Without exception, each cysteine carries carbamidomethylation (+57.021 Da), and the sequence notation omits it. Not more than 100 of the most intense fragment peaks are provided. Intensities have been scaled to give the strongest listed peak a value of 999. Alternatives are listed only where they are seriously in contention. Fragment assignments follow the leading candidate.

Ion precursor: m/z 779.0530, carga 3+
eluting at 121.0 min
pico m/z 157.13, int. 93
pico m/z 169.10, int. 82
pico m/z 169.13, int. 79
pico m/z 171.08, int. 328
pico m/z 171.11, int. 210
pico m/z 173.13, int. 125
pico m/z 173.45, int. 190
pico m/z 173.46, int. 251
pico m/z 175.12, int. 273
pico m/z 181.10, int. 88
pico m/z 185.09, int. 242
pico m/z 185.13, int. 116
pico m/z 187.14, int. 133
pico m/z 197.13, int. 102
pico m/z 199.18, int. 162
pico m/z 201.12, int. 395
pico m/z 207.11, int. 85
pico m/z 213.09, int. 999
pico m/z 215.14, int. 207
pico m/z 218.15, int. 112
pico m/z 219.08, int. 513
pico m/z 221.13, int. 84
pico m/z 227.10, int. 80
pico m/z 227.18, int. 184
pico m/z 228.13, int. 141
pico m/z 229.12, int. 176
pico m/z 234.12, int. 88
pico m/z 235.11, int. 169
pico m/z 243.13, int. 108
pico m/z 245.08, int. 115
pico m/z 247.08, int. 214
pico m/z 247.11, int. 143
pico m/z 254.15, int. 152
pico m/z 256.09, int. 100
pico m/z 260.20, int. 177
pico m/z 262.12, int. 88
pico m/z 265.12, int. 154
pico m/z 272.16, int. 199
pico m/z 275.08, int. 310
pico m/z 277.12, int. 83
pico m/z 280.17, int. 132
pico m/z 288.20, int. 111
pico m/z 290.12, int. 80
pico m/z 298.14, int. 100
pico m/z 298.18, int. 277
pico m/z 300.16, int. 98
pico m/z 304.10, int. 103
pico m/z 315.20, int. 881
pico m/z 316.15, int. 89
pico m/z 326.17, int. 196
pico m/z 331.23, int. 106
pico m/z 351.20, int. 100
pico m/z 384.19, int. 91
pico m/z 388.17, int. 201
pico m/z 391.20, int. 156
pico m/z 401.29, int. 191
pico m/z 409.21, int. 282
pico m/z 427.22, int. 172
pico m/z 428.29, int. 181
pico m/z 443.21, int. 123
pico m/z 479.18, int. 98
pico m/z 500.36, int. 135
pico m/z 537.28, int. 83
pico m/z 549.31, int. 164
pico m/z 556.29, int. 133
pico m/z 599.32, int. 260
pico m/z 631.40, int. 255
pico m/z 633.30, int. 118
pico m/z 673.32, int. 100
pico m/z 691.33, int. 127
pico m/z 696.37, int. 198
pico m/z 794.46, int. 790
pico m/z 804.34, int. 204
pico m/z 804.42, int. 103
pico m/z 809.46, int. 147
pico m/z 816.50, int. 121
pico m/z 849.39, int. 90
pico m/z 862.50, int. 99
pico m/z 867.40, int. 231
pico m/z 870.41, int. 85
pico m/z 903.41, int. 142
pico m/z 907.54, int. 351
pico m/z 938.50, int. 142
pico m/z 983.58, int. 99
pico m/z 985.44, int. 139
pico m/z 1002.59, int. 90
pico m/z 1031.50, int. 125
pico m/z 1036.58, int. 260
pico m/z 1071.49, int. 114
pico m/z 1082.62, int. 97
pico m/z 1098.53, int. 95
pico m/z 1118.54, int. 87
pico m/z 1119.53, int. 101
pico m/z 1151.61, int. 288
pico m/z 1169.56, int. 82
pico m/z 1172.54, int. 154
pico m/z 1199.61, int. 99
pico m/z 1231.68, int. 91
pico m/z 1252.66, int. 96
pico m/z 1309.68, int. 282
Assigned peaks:
  260.20 y2
  331.23 y3
  549.31 y5
  696.37 y6
  809.46 y7
  938.50 y8
  1199.61 y10
  391.20 b3
  633.30 b6
  867.40 b8
  849.39 b8-H2O
Candidate: KFN[+0.9840]GANFSPTANFELFSMALK (confidence 0.80) / anything else (confidence 0.20)
Measured neutral mass: 2334.137 Da

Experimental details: Taxonomy: Fusobacterium nucleatum subsp. nucleatum ATCC 23726. Sample details: strain: ATCC 23726; material: cells; genome: NZ_CP028109.1. Protein cleavage by trypsin. Precursors were fragmented using HCD; instrument: Orbitrap Fusion.